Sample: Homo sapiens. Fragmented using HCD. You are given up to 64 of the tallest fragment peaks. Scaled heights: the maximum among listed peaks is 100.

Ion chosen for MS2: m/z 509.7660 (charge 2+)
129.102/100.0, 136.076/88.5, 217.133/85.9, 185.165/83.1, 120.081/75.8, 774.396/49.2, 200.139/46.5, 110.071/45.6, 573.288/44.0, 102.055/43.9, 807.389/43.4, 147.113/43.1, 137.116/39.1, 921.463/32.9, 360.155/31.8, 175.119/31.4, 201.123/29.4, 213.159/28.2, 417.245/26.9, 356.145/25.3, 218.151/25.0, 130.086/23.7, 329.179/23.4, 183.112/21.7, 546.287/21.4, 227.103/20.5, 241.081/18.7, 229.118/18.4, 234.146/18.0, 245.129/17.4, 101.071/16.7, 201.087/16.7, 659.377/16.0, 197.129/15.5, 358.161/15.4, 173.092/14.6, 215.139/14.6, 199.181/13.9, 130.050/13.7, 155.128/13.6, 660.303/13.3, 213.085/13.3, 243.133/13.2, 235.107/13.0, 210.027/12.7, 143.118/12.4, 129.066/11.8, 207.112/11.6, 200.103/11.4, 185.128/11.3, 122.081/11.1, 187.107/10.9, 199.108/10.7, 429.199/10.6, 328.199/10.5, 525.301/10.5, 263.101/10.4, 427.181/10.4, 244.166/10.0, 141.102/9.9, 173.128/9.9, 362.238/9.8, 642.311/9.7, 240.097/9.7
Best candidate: PFDLEAQAK [0.99]
Mods: none; Precursor error: +4.3 ppm; Bond coverage: 7 of 8; From protein: Protein DDI1 homolog 2 (DDI2, Q5TDH0); Position in protein: 197-205; Protein's organism: Homo sapiens; Neutral mass: 1017.517 Da; Order not fixed by the main ion series: A6-Q7
What each peak is:
imm. Q	101.071
imm. E	102.055
imm. F	120.081
y1-18	129.102
y1-17	130.086
y1	147.113
y2-18	200.139
y2-17	201.123
a2	217.133
y2	218.151
b2	245.129
y3-18	328.199
y3-17	329.179
DLE internal	358.161
b3	360.155
y4	417.245
DLEA internal	429.199
y5	546.287
y6	659.377
y7	774.396
y8	921.463